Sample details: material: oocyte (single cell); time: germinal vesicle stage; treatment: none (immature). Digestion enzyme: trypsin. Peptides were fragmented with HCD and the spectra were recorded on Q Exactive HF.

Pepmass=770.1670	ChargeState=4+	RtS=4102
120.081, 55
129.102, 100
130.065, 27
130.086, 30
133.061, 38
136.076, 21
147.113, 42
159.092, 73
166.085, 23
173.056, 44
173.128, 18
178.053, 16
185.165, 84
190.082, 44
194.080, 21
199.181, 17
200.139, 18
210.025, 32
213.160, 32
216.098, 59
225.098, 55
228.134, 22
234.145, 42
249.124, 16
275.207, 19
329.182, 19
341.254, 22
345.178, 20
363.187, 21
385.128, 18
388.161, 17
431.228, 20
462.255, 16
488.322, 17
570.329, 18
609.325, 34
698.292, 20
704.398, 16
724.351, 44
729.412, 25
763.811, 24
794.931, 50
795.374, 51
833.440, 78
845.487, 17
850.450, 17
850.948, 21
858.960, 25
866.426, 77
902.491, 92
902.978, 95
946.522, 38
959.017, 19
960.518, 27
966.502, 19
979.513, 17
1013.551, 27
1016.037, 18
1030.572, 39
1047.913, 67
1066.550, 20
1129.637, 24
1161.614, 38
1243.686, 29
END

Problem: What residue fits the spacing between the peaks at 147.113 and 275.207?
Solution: The observed gap, 128.094, agrees with the residue mass of lysine (K), 128.095.

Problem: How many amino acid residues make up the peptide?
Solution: Residues: 27.

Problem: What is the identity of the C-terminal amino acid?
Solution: K = lysine.

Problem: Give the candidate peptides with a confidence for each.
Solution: KVIFSEEITNLSQMTLNVQGPSC[Carbamidomethyl]ILKK - 99%

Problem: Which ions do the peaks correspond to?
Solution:
- 129.102: y1-18
- 833.440: b7
- 120.081: imm. F
- 794.931: y14^2+
- 147.113: y1
- 1030.572: y9
- 946.522: b8
- 1161.614: b10
- 130.086: y1-17
- 1243.686: y11
- 1013.551: y9-17
- 729.412: y13^2+
- 858.960: y15^2+
- 1129.637: y10
- 341.254: b3
- 850.948: y15-17^2+ iso1
- 966.502: b17-17^2+
- 959.017: y17^2+
- 275.207: y2
- 329.182: internal ITN
- 1016.037: y18^2+
- 850.450: y15-17^2+
- 845.487: y7
- 488.322: b4
- 704.398: b6

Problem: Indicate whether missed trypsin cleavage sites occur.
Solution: missed=2; after K1 and K26.